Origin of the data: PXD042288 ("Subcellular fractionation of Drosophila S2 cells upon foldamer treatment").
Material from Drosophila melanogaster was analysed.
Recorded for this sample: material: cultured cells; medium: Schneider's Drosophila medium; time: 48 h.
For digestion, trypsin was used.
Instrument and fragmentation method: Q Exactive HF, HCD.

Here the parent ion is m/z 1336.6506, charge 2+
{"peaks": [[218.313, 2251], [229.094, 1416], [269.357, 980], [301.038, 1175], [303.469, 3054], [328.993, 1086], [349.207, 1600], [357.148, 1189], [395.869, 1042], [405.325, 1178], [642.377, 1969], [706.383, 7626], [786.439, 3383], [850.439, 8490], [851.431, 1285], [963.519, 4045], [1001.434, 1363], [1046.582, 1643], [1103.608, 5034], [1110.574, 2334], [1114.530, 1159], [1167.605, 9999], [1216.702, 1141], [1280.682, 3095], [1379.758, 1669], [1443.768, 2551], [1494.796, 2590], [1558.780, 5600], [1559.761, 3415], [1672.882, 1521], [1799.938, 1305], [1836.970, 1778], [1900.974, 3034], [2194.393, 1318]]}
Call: NNQSGGDVTQIDYIGFIGSPIM[+15.9949]TTK (confidence 99%)
Elemental formula: C115H182N30O41S
Theoretical neutral mass: 2671.2799 Da
Precursor mass error: +2.5 ppm
Cleavages seen: 14 of 24
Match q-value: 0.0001
Source protein: Thioredoxin-like protein TXL (Txl, Q7KMR7)
Position in protein: 248-272
Precursor neutral mass: 2671.287 Da
Assigned peaks: b2 229.094, y3 349.207, b3 357.148, y6 706.383, y8-CH4SO 786.439, y8 850.439, y9 963.519, b10 1001.434, y11-CH4SO 1103.608, y10 1110.574, b11 1114.530, y11 1167.605, y12-CH4SO 1216.702, y12 1280.682, y13-CH4SO 1379.758, y13 1443.768, y14-CH4SO 1494.796, y14 1558.780, y16 1799.938, y17-CH4SO 1836.970, y17 1900.974